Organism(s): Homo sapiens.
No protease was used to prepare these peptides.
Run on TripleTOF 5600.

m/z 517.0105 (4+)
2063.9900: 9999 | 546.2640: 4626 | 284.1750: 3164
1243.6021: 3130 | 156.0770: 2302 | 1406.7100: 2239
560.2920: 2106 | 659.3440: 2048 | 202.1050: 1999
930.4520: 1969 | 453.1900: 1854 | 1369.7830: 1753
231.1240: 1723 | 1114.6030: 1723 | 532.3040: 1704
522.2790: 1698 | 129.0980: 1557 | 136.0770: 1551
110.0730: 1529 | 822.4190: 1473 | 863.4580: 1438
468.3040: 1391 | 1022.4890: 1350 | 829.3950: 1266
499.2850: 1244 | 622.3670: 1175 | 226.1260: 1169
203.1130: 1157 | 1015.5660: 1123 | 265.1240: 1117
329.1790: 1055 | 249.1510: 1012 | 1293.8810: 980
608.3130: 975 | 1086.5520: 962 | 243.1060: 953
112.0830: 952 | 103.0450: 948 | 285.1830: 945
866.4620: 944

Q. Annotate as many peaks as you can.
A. 110.0730: immonium H; 136.0770: immonium Y; 156.0770: y1; 265.1240: y4-NH3^2+; 284.1750: y2; 285.1830: y2 13C; 329.1790: b6^2+; 522.2790: b10^2+; 532.3040: a5; 546.2640: y4; 560.2920: b5; 659.3440: y5; 822.4190: y6; 930.4520: b9; 1022.4890: y8; 1114.6030: b11; 1243.6021: b12; 1406.7100: b13

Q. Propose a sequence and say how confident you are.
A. RKM[+15.9949]GAPESGLAEYLFDKH
Assignment confidence: 99%

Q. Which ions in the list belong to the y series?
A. y1, y2, y4, y5, y6 and y8.